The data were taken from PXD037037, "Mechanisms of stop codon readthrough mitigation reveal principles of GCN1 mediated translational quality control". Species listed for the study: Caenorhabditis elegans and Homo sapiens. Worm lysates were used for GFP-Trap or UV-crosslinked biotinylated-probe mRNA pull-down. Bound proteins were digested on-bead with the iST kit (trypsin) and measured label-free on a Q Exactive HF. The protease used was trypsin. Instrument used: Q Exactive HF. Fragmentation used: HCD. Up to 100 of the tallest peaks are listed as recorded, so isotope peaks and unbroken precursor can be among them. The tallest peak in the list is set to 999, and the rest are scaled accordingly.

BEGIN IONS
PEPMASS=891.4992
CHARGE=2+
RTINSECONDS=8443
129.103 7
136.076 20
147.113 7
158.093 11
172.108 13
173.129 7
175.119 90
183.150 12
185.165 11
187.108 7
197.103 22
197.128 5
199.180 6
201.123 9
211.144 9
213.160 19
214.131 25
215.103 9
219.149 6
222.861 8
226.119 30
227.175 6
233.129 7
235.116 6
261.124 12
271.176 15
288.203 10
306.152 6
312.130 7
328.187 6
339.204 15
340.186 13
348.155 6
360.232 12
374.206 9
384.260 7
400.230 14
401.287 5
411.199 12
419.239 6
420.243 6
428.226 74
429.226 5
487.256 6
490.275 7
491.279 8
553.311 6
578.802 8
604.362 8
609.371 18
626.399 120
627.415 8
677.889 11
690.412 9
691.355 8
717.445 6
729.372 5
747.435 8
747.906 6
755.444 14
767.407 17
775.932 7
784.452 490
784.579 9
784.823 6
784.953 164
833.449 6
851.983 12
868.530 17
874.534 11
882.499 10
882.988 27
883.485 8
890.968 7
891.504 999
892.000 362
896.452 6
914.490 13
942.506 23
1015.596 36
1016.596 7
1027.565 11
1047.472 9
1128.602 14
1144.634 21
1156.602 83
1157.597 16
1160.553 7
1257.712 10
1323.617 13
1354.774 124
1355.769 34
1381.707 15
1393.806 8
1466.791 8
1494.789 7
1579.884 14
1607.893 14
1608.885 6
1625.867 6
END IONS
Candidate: VN[Deamidated]GRPLEFLEPQILR
Confidence: secure
Mods: deamidation on N2
Calculated mass: 1780.9836 Da
Error: +0.2 ppm
Backbone bonds with an ion: 11 of 14
Organism: Caenorhabditis elegans
Observed mass: 1780.984 Da
Annotation:
158.093  y1-NH3+
175.119  y1+
183.150  PL-CO internal
187.108  a2+
199.180  IL-CO internal
211.144  PL internal
214.131  GR internal
215.103  b2+
226.119  PQ internal
227.175  IL internal
271.176  y2-NH3+
288.203  y2+
339.204  PQI internal
340.186  PLE internal
384.260  y3-NH3+
400.230  a4+
401.287  y3+
411.199  b4-NH3+
428.226  b4+
429.226  b4+ isotope
487.256  PLEF internal
578.802  b10++
609.371  y5-NH3+
626.399  y5+
677.889  y11++
691.355  b12++
747.435  y12-NH3++
747.906  b13++
755.444  y6+
767.407  b7+
775.932  y13-NH3++
784.452  y13++
784.953  y13++ isotope
833.449  y14-NH3++
868.530  y7+
882.499  precursor-H2O++
882.988  precursor-NH3++
883.485  precursor-NH3++ isotope
891.504  precursor++
892.000  precursor++ isotope
896.452  b8-H2O+
1015.596  y8+
1016.596  y8+ isotope
1027.565  b9+
1128.602  a10+
1144.634  y9+
1156.602  b10+
1157.597  b10+ isotope
1257.712  y10+
1354.774  y11+
1355.769  y11+ isotope
1381.707  b12+
1494.789  b13+
1579.884  a14+
1607.893  b14+
1608.885  b14+ isotope